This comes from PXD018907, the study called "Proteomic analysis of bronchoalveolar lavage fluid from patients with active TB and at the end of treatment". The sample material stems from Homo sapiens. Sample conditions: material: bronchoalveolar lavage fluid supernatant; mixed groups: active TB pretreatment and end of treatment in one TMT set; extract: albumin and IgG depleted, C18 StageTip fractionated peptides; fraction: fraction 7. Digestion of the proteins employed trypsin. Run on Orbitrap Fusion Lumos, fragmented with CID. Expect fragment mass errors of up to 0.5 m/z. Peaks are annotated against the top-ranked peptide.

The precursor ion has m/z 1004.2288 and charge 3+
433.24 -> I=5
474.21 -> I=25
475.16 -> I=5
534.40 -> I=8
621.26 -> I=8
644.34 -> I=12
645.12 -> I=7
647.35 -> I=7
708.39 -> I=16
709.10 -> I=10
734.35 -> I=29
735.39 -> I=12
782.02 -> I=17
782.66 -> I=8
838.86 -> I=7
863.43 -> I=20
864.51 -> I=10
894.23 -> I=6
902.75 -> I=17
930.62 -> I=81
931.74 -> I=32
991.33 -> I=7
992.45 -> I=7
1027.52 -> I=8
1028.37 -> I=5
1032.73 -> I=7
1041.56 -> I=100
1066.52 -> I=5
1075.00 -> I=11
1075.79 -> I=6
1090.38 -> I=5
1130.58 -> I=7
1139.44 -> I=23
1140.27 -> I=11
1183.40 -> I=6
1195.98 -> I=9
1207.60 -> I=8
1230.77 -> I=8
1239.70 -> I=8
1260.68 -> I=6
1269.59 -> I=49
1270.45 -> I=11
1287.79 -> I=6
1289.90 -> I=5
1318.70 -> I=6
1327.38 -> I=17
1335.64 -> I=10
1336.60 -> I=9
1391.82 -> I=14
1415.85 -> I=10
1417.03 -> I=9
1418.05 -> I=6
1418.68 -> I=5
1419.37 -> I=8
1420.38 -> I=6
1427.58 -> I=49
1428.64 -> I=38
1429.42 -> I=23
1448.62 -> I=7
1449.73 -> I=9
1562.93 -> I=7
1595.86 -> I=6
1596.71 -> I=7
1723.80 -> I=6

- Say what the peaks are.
  y2 = 433.24; b2 = 474.21; b2 M+1 = 475.16; y3 = 534.40; b3 = 621.26; y4 = 647.35; y10^2 = 708.39; b4 or y5 = 734.35; y11^2 = 782.02; b5 = 863.43; b5 M+1 = 864.51; y13^2 = 902.75; y7 = 930.62; y7 M+1 = 931.74; b6 = 991.33; y16^2 = 1075.00; y17^2 or b16^2 = 1139.44; y18^2 = 1195.98; b8 = 1207.60; y19^2 = 1269.59; y8 = 1287.79; b19^2 = 1289.90; b9 = 1335.64; b9 M+1 = 1336.60; y10 = 1415.85; y10 M+1 = 1417.03; b10 = 1448.62; y11 = 1562.93; b11 = 1595.86; b11 M+1 = 1596.71; b13 = 1723.80

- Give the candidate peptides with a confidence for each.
  [TMT6plex]-EDFLEQSEQLFGAK[TMT6plex]PVSLTGK[TMT6plex] - 99%

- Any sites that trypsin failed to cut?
  It has none.

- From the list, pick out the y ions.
  y2, y3, y4, y7, y8, y10, y11, y13, y16, y18 and y19.